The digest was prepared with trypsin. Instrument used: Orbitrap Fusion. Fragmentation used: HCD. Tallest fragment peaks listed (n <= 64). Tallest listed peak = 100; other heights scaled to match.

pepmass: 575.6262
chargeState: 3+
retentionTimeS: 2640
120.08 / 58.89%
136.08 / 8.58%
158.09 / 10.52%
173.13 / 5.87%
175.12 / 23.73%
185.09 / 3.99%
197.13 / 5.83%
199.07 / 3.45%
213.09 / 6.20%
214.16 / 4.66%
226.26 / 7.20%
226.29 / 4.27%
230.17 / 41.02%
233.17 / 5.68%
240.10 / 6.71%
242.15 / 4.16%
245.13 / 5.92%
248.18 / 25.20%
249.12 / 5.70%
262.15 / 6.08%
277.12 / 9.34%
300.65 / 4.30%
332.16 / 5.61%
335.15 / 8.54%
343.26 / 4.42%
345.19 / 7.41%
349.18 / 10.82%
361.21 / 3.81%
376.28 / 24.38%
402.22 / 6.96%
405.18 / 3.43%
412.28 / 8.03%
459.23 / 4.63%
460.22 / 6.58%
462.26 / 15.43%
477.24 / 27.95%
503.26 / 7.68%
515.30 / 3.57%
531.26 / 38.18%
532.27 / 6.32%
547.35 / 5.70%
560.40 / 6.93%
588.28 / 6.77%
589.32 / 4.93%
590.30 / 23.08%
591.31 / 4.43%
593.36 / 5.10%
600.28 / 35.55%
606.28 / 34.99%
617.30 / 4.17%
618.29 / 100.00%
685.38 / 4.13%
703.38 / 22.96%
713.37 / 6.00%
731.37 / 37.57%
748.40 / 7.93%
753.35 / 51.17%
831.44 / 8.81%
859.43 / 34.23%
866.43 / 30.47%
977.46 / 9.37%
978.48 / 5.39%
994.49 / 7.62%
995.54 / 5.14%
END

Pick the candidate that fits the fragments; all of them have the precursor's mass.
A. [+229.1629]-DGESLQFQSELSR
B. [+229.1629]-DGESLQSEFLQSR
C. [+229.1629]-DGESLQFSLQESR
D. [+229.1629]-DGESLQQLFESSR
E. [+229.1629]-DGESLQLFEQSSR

E fits best. In terms of matched b and y ions, the counts are 11 for A, 10 for B, 10 for C, 11 for D and 14 for E.

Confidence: 99%
Peak annotations:
m/z 618.29: b4
m/z 120.08: immonium F
m/z 753.35: y6
m/z 230.17: intact tag
m/z 531.26: b3
m/z 731.37: b5
m/z 600.28: b4-H2O
m/z 606.28: y5
m/z 859.43: b6
m/z 866.43: y7
m/z 477.24: y4
m/z 175.12: y1
m/z 590.30: a4
m/z 703.38: a5
m/z 349.18: y3
m/z 158.09: y1-NH3
m/z 977.46: y8-NH3
m/z 277.12: int. FE
m/z 831.44: a6
m/z 503.26: a3
m/z 994.49: y8
m/z 345.19: b1
m/z 402.22: b2
m/z 262.15: y2
m/z 245.13: y2-NH3
m/z 249.12: int. FE-CO
m/z 332.16: y3-NH3
m/z 459.23: y4-H2O
m/z 405.18: int. FEQ